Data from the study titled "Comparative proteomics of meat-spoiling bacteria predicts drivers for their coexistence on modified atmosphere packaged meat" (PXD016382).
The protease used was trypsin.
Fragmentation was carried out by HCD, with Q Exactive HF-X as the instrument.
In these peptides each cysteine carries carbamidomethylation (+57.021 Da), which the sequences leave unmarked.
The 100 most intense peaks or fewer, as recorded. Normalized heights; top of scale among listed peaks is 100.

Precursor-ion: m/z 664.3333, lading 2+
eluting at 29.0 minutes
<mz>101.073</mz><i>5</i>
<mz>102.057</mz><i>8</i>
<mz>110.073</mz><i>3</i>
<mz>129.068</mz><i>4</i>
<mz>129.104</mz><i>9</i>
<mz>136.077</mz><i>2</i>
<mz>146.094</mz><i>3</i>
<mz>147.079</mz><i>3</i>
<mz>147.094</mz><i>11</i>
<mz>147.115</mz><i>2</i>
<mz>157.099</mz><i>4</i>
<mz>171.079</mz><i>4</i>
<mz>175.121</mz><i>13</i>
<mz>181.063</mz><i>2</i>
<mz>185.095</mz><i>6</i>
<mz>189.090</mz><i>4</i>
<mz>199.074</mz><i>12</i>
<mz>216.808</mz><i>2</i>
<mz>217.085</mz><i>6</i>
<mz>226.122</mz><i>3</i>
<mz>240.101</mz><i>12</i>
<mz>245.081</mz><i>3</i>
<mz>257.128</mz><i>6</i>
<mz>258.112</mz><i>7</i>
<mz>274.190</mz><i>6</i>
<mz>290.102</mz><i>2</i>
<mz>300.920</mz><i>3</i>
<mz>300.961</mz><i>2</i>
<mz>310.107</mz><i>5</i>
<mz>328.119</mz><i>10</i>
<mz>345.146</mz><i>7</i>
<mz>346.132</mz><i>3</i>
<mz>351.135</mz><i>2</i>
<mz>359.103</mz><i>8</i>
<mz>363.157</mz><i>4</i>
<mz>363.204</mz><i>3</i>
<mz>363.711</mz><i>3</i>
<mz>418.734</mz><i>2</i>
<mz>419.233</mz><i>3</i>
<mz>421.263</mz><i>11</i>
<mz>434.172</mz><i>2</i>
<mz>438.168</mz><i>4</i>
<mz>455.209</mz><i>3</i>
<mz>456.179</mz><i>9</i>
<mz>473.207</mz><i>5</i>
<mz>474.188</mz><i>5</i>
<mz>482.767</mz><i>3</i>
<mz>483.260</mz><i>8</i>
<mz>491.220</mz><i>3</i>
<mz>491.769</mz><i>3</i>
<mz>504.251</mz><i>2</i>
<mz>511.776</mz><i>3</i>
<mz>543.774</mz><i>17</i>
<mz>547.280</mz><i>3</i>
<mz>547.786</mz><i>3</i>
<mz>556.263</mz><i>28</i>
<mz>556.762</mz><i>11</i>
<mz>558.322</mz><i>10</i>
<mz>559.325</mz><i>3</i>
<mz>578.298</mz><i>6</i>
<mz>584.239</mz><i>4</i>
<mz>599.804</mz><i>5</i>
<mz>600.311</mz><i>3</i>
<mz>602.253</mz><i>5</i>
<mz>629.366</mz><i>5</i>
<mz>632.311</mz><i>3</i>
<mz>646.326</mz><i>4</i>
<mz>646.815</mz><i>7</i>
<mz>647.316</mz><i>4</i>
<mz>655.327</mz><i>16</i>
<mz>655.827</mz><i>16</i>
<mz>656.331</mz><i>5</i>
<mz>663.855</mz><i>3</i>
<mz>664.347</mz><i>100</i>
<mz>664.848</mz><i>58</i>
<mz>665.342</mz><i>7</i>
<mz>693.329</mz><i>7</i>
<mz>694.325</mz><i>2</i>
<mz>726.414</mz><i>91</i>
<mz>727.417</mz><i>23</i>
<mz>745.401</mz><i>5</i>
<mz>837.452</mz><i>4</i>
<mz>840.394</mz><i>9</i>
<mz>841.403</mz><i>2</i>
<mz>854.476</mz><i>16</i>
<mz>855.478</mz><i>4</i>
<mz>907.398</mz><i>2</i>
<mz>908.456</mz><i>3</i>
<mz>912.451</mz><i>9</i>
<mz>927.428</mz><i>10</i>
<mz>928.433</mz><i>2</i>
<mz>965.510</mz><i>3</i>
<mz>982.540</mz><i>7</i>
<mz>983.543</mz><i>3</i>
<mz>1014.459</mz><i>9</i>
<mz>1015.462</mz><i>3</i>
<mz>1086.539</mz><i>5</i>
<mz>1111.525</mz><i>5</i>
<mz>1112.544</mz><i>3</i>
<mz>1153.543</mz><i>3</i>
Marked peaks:
- y1 +R, 175.121
- y2 +V, 274.190
- y3 +F, 421.263
- y4 +H, 558.322
- y5 +A, 629.366
- y6 +P, 726.414
- y6^2, 363.711
- y7 +Q, 854.476
- y8 +Q, 982.540
- y8^2, 491.769
- y10^2 +SE, 599.804
- b2 +ES, 217.085
- b3 +E, 346.132
- b4 +Q, 474.188
- b5 +Q, 602.253
- b8 +PAH, 907.398
- b10 +FV, 1153.543
- y7-NH3, 837.452
- y7-NH3^2, 419.233
- y8-NH3, 965.510
- y8-NH3^2, 483.260
- y9-H2O^2, 547.280
- b2-H2O, 199.074
- b3-H2O, 328.119
- b4-H2O, 456.179
- b5-H2O, 584.239
- a1, 102.057
- a2, 189.090
- prec-H2O^2, 655.327
- prec-NH3^2, 655.827
- int. QP, 226.122
- int. EQ-H2O, 240.101
- int. QQ, 257.128
- int. EQ, 258.112
- int. SEQ, 345.146
- int. SEQQ, 473.207
- imm. Q, 101.073
- imm. H, 110.073
- y9-H2O^2 M+1, 547.786
- y4 M+1, 559.325
- y10^2 M+1, 600.311
- prec-NH3^2 M+1, 656.331
- y6 M+1, 727.417
- y7 M+1, 855.478
- y8 M+1, 983.543
Peptide candidates:
1. ESEQQPAHFVR	99%
PTMs: none
Theoretical neutral mass: 1326.6317 Da
Error: +15.3 ppm
Intensity explained: 47%
Bond coverage: 10 of 10
Protein: Cd(2+)-exporting ATPase (cadA, A0A7Z8CZW0)
Precursor neutral mass: 1326.652 Da